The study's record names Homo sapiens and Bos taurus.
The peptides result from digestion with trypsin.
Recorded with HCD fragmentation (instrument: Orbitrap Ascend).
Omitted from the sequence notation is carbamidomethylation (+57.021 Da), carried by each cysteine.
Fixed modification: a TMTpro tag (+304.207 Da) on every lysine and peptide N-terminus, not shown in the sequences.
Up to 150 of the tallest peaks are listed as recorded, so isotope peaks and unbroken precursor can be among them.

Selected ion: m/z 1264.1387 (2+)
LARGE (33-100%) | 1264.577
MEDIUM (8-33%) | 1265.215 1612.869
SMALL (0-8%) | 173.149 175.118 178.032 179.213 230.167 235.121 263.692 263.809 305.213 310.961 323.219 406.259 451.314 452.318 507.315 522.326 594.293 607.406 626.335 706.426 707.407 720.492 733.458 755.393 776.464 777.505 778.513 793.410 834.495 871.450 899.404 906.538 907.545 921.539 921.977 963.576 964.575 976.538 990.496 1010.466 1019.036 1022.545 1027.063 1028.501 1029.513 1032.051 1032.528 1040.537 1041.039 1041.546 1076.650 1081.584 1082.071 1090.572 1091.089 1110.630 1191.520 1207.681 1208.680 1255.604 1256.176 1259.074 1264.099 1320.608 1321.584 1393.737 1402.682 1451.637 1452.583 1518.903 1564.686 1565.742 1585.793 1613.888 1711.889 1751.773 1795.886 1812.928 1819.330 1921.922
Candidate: TGYESGEYEMLGEGLGVK
Match probability: 99%
Share of listed intensity explained: 17%
Bond coverage: 13 of 17
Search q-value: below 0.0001
Labelled peaks:
451.314: y1
607.406: y3
720.492: y4
777.505: y5
906.538: y6
963.576: y7
1076.650: y8
1207.681: y9
406.259: b1
626.335: b3
755.393: b4
1028.501: b7
1191.520: b8
1320.608: b9
1451.637: b10
1564.686: b11
1010.466: b7-H2O
1255.604: parent-NH3++
305.213: tag ion
452.318: y1 iso1
778.513: y5 iso1
964.575: y7 iso1
1029.513: b7 iso1
1208.680: y9 iso1